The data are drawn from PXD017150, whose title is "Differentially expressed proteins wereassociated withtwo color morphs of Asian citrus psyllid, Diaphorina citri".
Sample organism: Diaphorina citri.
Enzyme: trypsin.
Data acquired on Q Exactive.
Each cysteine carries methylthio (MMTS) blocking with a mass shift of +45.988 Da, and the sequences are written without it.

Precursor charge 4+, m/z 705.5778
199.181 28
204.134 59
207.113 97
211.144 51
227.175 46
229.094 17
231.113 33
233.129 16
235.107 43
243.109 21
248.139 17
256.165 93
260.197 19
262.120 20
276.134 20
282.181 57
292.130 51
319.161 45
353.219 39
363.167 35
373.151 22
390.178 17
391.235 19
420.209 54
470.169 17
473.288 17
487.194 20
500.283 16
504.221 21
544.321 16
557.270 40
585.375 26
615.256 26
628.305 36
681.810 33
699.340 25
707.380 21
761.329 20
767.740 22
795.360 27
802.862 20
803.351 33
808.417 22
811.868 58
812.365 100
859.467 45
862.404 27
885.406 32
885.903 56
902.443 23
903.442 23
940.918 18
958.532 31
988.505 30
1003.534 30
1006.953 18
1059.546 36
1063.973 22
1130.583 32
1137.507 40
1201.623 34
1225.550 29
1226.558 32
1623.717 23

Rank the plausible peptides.
ALAYQFNNQFPYHSFEYAAHTN[+0.9840]GK
How sure: 98%
Not ruled out: none in contention

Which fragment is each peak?
m/z 204.134: y2 +GK
m/z 319.161: y3 +N[+0.9840]
m/z 420.209: y4 +T
m/z 557.270: y5 +H
m/z 628.305: y6 +A
m/z 699.340: y7 +A
m/z 862.404: y8 +Y
m/z 1225.550: y11 +SFE
m/z 681.810: y12 2+ +H
m/z 811.868: y14 2+ +PY
m/z 885.406: y15 2+ +F
m/z 256.165: b3 +ALA
m/z 802.862: y14-H2O 2+
m/z 803.351: y14-NH3 2+
m/z 940.918: y16-NH3 2+
m/z 363.167: int. AYQ
m/z 390.178: int. QFN
m/z 504.221: int. QFNN
m/z 761.329: int. PYHSFE
m/z 812.365: y14 2+ isotope
m/z 885.903: y15 2+ isotope
m/z 1226.558: y11 isotope

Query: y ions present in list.
y2, y3, y4, y5, y6, y7, y8, y11, y12, y14 and y15.

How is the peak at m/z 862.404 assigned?
At m/z 862.404: y8, corresponding to the last 8 residues (YAAHTNGK), charge 1+.